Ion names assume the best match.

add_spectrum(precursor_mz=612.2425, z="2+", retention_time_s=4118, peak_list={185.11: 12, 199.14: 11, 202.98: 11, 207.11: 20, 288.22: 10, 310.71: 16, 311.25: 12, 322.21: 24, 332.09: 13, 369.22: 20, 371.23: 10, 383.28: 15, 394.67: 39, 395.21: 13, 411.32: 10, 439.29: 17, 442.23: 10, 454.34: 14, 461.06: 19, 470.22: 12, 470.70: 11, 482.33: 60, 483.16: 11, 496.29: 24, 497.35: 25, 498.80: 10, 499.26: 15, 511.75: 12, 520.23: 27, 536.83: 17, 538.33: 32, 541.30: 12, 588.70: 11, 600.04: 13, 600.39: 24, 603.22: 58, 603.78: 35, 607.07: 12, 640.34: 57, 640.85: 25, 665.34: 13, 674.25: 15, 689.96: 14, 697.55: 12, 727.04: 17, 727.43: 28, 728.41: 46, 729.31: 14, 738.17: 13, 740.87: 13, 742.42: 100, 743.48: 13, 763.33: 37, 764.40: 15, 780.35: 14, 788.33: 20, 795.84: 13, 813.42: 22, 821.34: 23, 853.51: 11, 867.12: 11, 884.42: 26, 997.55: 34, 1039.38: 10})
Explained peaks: 322.21 y2 +FR | 600.39 y4 +DY | 763.33 y5 +Y | 202.98 b2 +SD | 332.09 b3 +E | 461.06 b4 +E | 185.11 b2-H2O | 603.22 parent-H2O 2+ | 764.40 y5 isotope
Ranked matches: {"SDEEYDYFR": "fairly confident, 90%"}
Precursor error: -6.0 ppm | Cleavages seen: 5 of 8 | Protein match: PDZ domain-containing protein (AB1Y20_007777, A0AB34IV88) | Organism: Prymnesium parvum | Observed mass: 1222.470 Da

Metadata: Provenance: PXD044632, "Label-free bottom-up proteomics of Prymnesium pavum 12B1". Source organism: Prymnesium parvum. Recorded for this sample: strain: 12B1; material: lyophilized cell pellet; extract: tryptic peptides (urea/SDS lysate). The proteins had been digested by trypsin. The instrument in this experiment was Orbitrap Fusion; ions were fragmented by CID. Fragments were measured at unit resolution, so match them within 0.5 m/z.